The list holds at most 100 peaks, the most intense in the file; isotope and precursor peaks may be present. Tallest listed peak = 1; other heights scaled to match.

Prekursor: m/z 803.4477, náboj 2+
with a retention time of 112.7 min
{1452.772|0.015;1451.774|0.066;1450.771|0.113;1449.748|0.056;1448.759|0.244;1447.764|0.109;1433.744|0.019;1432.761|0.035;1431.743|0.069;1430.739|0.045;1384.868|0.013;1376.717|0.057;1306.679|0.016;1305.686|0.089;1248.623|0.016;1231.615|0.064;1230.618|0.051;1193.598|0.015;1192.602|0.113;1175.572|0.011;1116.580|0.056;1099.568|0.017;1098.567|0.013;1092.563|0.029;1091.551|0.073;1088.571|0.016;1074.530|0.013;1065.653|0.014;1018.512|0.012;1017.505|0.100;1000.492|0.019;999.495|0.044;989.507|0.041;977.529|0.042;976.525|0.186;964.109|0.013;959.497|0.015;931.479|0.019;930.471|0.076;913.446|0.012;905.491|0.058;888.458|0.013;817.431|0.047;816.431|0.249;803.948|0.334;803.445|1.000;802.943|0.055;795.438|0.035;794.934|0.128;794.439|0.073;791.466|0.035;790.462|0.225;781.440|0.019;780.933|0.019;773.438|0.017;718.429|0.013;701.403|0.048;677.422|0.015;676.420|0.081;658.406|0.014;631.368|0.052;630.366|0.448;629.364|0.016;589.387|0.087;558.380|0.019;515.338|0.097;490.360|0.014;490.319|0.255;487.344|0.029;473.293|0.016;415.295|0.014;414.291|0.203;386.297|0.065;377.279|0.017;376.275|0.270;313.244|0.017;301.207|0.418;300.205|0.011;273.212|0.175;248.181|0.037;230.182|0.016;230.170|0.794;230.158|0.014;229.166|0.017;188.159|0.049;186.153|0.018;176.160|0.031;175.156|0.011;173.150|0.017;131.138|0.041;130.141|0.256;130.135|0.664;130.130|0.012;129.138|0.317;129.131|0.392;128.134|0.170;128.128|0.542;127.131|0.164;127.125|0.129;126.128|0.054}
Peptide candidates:
1) [+229.1629]-ALTDADNSVNK[+229.1629] | 0.99
Mods: a TMT 6/10/11-plex tag on the N-terminus and a TMT 6/10/11-plex tag on K11; Chemical formula: C62[13C]8H118N16[15N]2O24; Theoretical neutral mass: 1604.8775 Da; Cleavages seen: 10 of 10; Protein match: Laminin subunit alpha-3 (LAMA3, Q16787); Protein positions: 2331-2341; Residues whose order the peaks leave open: none
Fragment ions: reporter ion at 126.128, reporter ion at 127.125, reporter ion at 127.131, reporter ion at 128.128, reporter ion at 128.134, reporter ion at 129.131, reporter ion at 129.138, reporter ion at 130.130, reporter ion at 130.135, reporter ion at 130.141, reporter ion at 131.138, whole tag at 230.170, a1 at 273.212, b1 at 301.207, y1 at 376.275, y1 M+1 at 377.279, a2 at 386.297, b2 at 414.291, b2 M+1 at 415.295, y2-NH3 at 473.293, a3 at 487.344, y2 at 490.319, b3 at 515.338, y3 at 589.387, b4 at 630.366, b4 M+1 at 631.368, y4-H2O at 658.406, y4 at 676.420, y4 M+1 at 677.422, b5 at 701.403, y5-NH3 at 773.438, y5 at 790.462, y5 M+1 at 791.466, precursor-H2O++ at 794.439, precursor-NH3++ at 794.934, precursor-NH3++ M+1 at 795.438, precursor++ at 803.445, precursor++ M+1 at 803.948, b6 at 816.431, b6 M+1 at 817.431, y6-NH3 at 888.458, y6 at 905.491, b7-NH3 at 913.446, b7 at 930.471, b7 M+1 at 931.479, y7-NH3 at 959.497, y7 at 976.525, y7 M+1 at 977.529, a8 at 989.507, b8-H2O at 999.495, b8-H2O M+1 at 1000.492, b8 at 1017.505, b8 M+1 at 1018.512, y8-NH3 at 1074.530, y8 at 1091.551, y8 M+1 at 1092.563, b9-H2O at 1098.567, b9-H2O M+1 at 1099.568, b9 at 1116.580, y9-NH3 at 1175.572, y9 at 1192.602, y9 M+1 at 1193.598, b10 at 1230.618, b10 M+1 at 1231.615, y10 at 1305.686, y10 M+1 at 1306.679

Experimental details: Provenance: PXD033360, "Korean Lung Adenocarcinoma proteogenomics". Species of origin: Homo sapiens. Experimental condition: material: lung tissue; clinical group: never-smoker lung adenocarcinoma without EGFR or ALK alteration; extract: tryptic peptides, high-pH reversed-phase fraction, global proteome; fraction: 10. Proteolysis: trypsin. The peptide ions were fragmented by HCD; the mass spectrometer was Q Exactive.